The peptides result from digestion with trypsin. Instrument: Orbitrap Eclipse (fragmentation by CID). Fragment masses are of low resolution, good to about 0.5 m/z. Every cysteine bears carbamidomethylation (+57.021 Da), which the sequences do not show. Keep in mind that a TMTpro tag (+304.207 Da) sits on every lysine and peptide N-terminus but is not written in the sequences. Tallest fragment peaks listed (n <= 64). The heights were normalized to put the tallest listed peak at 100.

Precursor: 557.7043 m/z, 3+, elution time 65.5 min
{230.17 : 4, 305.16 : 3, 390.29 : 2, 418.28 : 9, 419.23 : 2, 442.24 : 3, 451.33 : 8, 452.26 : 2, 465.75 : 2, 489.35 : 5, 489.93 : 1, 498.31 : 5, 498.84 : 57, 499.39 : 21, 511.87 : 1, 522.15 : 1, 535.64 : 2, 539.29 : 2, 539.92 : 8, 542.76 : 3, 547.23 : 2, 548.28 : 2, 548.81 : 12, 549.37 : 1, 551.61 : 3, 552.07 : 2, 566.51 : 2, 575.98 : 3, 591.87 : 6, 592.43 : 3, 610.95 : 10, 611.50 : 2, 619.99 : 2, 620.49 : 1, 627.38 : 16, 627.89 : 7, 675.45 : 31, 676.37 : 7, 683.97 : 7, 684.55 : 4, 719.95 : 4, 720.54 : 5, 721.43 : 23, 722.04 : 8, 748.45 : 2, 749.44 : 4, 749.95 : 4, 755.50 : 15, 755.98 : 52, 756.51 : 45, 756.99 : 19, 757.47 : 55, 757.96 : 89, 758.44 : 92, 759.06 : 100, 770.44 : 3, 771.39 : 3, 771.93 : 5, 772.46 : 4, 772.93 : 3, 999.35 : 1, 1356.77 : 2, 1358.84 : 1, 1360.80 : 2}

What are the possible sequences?
LAADLKK, probability 0.99

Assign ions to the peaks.
mz,ion
418.28,b(1)
419.23,b(1) 13C
442.24,y(2)^2+
451.33,y(1)
452.26,y(1) 13C
489.35,b(2)
498.84,y(3)^2+
591.87,y(5)^2+
610.95,b(6)^2+
627.38,y(6)^2+
675.45,b(4)
676.37,b(4) 13C
770.44,b(5)-18

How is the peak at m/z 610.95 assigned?
Peak m/z 610.95 -> b(6)^2+: the first 6 residues (LAADLK), charge 2+.